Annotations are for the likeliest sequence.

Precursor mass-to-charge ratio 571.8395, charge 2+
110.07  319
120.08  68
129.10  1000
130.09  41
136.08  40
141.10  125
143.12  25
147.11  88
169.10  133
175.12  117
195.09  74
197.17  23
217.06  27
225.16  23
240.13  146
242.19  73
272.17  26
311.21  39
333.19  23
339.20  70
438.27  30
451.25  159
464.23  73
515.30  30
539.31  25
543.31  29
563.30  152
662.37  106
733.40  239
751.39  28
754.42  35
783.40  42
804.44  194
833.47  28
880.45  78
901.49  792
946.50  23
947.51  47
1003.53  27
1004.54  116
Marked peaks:
175.12 → y1+
333.19 → y3+
464.23 → y4+
563.30 → y5+
662.37 → y6+
733.40 → y7+
804.44 → y8+
901.49 → y9+
451.25 → y9++
515.30 → y10++
242.19 → b2+
225.16 → b2-NH3+
141.10 → internal PA-CO
169.10 → internal PA
240.13 → internal PAA
339.20 → internal PAAV
438.27 → internal PAAVV
Likeliest peptide: LKPAAVVMGTR
Confidence: 99%
Runners-up: none
PTMs: none
Elemental formula: C50H91N15O13S
Theoretical neutral mass: 1141.6641 Da
Intensity explained: 53%
Cleavages seen: 9 of 10
Measured neutral mass: 1141.664 Da

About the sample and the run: For digestion, trypsin was used. Fragmentation was done with HCD.